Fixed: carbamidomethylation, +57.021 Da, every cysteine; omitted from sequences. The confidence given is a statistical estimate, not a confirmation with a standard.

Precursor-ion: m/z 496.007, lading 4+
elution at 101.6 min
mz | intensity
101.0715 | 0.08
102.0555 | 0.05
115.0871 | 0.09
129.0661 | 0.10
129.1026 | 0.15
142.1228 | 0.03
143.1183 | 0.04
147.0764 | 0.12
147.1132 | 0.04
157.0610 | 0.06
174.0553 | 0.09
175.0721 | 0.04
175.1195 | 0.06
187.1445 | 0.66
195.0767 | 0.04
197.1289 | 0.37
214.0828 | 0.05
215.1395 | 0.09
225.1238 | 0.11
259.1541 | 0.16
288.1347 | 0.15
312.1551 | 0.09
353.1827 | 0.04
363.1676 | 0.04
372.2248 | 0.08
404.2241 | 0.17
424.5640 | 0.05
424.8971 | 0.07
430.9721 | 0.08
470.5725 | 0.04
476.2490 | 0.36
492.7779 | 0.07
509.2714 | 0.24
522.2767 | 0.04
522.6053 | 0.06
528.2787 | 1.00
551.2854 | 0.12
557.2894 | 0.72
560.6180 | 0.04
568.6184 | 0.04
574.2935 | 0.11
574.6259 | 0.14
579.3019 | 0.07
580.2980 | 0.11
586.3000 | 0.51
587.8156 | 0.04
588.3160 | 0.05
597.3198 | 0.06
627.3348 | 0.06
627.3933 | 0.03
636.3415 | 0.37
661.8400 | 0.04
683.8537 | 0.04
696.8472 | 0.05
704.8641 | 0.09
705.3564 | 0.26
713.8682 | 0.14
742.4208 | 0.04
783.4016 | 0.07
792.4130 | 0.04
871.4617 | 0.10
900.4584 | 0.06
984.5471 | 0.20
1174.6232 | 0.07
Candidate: (-17.03)-QLSSGVSEIRHTADRWR (0.99)
Monoisotopic mass: 1979.9926 Da
Cleavages seen: 8 of 16
Protein match: Heat shock protein beta-1 (HSPB1, P04792)
Protein's organism: Homo sapiens
Precursor neutral mass: 1979.999 Da
Annotation:
528.2787	y13+++
557.2894	y14+++
586.3000	y15+++
197.1289	a2+
476.2490	y11+++
705.3564	y11-NH3++
509.2714	y12+++
404.2241	y9+++
259.1541	y3++
713.8682	y11++
147.0764	internal SS-CO
580.2980	b11-H2O++
225.1238	b2+
312.1551	b3+
704.8641	y11-H2O++
101.0715	imm(Q)
783.4016	y13-NH3++
157.0610	internal SS-H2O
175.1195	y1+
597.3198	y9-NH3++
102.0555	imm(E)
175.0721	internal SS
661.8400	y10-NH3++

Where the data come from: The analysed material came from Homo sapiens. Experimental condition: material: stimulated saliva; extract: LysC and trypsin digest; method: nano-LC C18 reversed phase, Q Exactive HF, top12 DDA HCD. For digestion, trypsin was used. The experiment used HCD for fragmentation.